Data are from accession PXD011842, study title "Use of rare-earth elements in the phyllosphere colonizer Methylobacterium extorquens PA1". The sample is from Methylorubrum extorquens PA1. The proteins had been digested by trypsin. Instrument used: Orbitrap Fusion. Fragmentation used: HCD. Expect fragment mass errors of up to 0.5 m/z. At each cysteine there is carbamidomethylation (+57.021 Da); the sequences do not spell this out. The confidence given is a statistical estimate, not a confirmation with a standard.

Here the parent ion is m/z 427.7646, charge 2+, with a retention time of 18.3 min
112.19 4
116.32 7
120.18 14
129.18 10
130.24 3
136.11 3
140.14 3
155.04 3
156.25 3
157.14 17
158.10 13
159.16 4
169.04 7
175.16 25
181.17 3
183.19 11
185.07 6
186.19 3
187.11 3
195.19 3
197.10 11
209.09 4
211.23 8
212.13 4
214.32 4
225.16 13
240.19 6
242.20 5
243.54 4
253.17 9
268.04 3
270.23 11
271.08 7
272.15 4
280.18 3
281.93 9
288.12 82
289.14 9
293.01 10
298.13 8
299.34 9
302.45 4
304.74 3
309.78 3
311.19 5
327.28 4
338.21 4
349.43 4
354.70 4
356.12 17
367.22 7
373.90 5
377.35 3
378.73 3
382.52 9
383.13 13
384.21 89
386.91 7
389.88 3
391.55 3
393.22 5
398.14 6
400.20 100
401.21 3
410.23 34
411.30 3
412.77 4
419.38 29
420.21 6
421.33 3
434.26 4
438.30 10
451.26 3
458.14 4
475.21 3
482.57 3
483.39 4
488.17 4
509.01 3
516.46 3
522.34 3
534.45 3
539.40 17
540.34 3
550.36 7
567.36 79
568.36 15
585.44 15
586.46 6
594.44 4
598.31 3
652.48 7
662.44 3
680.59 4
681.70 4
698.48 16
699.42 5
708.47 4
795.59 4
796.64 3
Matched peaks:
a1: 129.18
y1-H2O: 157.14
y1: 175.16
a2: 242.20
b2-NH3: 253.17
b2: 270.23
y2: 288.12
b3: 367.22
y3-NH3: 400.20
y3-NH3 isotope: 401.21
b4: 438.30
a5: 539.40
b5-NH3: 550.36
b5: 567.36
y5: 585.44
y5 isotope: 586.46
b6-H2O: 662.44
y6: 698.48
y6 isotope: 699.42
Best candidate: RLPAEIR (prob. 0.99)
PTMs: none | Precursor mass error: +1.5 ppm | Intensity explained: 43% | Backbone bonds with an ion: 6 of 6 | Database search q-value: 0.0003 | Residues whose order the peaks leave open: none